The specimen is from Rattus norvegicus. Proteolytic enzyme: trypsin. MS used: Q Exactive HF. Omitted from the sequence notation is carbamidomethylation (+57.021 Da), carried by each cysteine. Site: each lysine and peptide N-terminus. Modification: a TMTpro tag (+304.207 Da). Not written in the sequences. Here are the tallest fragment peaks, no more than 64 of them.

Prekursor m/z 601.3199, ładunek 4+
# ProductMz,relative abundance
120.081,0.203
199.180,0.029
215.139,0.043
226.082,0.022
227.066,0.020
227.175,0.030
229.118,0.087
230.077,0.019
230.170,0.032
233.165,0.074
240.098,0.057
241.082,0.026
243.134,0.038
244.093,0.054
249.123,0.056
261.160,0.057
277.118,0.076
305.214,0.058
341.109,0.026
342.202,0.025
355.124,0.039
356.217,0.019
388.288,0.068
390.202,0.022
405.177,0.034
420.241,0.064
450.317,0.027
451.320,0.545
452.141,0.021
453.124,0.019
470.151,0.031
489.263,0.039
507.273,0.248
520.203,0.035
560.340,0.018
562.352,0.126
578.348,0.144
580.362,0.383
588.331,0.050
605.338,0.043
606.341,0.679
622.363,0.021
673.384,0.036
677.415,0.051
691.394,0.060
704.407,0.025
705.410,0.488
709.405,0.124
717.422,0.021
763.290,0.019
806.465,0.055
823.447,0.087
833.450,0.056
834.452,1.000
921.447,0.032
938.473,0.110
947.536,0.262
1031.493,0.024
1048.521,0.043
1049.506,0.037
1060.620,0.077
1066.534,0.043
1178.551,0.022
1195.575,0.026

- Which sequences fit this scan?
  DSVVEILFEQDNEEK (confidence 99%)

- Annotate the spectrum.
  {"120.081": "imm(F)", "199.180": "int. IL-CO", "215.139": "int. EI-CO", "227.175": "int. IL", "229.118": "int. VE", "230.077": "int. DN", "233.165": "int. LF-CO", "243.134": "int. EI", "244.093": "int. QD", "249.123": "int. FE-CO", "261.160": "int. LF", "277.118": "int. FE", "305.214": "cleaved tag", "342.202": "int. VEI", "356.217": "int. EIL", "390.202": "int. LFE", "405.177": "int. FEQ", "420.241": "b1", "451.320": "y1", "489.263": "b2-H2O", "507.273": "b2", "520.203": "int. FEQD", "562.352": "y2-H2O", "578.348": "a3", "580.362": "y2", "588.331": "b3-H2O", "606.341": "b3", "677.415": "a4", "691.394": "y3-H2O", "705.410": "b4", "709.405": "y3", "823.447": "y4", "834.452": "b5", "921.447": "y5-NH3", "938.473": "y5", "947.536": "b6", "1048.521": "y6-H2O", "1049.506": "y6-NH3", "1060.620": "b7", "1066.534": "y6", "1178.551": "y7-NH3", "1195.575": "y7"}

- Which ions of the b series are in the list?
  b1, b2, b3, b4, b5, b6 and b7.